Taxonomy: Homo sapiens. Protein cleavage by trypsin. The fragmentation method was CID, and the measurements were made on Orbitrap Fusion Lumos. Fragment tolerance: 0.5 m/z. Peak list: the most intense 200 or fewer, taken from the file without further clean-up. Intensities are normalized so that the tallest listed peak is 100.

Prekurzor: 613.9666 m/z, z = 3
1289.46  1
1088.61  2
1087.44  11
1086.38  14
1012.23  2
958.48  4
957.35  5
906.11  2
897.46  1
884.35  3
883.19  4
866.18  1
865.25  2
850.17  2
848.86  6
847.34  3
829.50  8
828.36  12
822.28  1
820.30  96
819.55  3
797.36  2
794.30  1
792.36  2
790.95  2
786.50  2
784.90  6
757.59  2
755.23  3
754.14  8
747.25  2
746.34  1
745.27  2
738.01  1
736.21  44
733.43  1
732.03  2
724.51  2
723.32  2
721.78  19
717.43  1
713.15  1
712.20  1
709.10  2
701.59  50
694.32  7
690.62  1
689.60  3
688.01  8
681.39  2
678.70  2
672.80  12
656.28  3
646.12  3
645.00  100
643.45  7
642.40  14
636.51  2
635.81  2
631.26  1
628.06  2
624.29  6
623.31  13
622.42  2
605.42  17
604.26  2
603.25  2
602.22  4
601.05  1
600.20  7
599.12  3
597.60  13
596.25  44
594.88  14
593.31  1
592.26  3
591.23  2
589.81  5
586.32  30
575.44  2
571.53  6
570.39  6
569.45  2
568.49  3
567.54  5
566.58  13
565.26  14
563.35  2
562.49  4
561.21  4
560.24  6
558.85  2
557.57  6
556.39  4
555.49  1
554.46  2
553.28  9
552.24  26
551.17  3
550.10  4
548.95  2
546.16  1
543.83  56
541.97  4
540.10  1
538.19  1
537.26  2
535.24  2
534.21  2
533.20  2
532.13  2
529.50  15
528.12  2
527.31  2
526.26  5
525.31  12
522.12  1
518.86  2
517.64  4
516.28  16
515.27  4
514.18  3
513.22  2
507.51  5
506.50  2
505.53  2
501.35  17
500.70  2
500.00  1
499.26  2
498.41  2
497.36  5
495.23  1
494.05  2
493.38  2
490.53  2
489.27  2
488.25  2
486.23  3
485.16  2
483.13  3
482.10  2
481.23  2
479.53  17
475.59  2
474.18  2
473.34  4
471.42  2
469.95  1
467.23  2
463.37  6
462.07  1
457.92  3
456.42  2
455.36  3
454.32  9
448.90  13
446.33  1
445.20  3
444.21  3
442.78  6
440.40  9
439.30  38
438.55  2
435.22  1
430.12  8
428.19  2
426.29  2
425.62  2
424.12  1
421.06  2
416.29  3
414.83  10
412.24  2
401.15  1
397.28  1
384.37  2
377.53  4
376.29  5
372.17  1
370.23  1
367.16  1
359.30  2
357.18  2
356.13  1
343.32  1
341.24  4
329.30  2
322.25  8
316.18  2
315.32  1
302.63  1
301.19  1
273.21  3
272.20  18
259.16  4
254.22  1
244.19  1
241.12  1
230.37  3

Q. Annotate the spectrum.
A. 272.20: y(2) +PR, 439.30: y(3) +S[+79.9663], 552.24: y(4) +L, 623.31: y(5) +A, 642.40: b(4), 828.36: b(5) +W, 414.83: b(5)^2+, 479.53: b(6)^2+ +E, 543.83: b(7)^2+ +E, 645.00: b(9)^2+ +MA, 701.59: b(10)^2+ +L, 341.24: y(3)-H3PO4, 454.32: y(4)-H3PO4, 525.31: y(5)-H3PO4, 736.21: b(11)-H3PO4^2+, 501.35: a(3), 440.40: y(3) isotope, 455.36: y(4)-H3PO4 isotope, 526.26: y(5)-H3PO4 isotope, 553.28: y(4) isotope, 624.29: y(5) isotope, 643.45: b(4) isotope, 829.50: b(5) isotope

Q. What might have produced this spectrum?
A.
1. [+229.1629]-LGELWEEMALS[+79.9663]PR, very high, 99%

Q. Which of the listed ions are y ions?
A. y2, y3, y4 and y5.

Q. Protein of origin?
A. G patch domain-containing protein 2-like (GPATCH2L, Q9NWQ4), residues 21 to 33.

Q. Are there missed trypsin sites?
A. Missed sites: 0.

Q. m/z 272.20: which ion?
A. The identity of the m/z 272.20 peak is y(2): the last 2 residues (PR), charge 1+.